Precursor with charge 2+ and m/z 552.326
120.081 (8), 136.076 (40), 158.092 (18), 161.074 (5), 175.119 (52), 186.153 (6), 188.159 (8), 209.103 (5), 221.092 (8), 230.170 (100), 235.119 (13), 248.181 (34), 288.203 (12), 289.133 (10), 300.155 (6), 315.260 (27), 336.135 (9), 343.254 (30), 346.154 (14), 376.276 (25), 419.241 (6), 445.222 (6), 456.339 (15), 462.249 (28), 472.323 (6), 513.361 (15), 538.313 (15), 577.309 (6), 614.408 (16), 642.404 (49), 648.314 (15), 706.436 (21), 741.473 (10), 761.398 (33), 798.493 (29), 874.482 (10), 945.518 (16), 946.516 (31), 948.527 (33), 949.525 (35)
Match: [+229.1629]-ILGEVGMR
Confidence in the match: confident
Modifications: a TMT 6/10/11-plex tag on the N-terminus
Formula: C45[13C]4H87N12[15N]O13S
Calculated mass: 1102.6372 Da
Matched intensity: 57%
Backbone bonds with an ion: 7 of 7
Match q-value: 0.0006
Protein match: Peroxidasin homolog (PXDN, Q92626)
Species: Homo sapiens
Precursor neutral mass: 1102.637 Da
Residues the ladder does not order: none
Labelled peaks: 158.092 (y1-NH3+), 175.119 (y1+), 230.170 (cleaved tag), 289.133 (y2-NH3+), 300.155 (internal LGE), 315.260 (a1+), 343.254 (b1+), 346.154 (y3-NH3+), 445.222 (y4-NH3+), 456.339 (b2+), 462.249 (y4+), 513.361 (b3+), 614.408 (a4+), 642.404 (b4+), 648.314 (y6+), 741.473 (b5+), 761.398 (y7+), 798.493 (b6+)

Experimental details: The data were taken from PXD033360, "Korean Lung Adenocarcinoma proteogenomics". Material from Homo sapiens was analysed. The peptides come from proteins digested with trypsin. The instrument in this experiment was Q Exactive; ions were fragmented by HCD.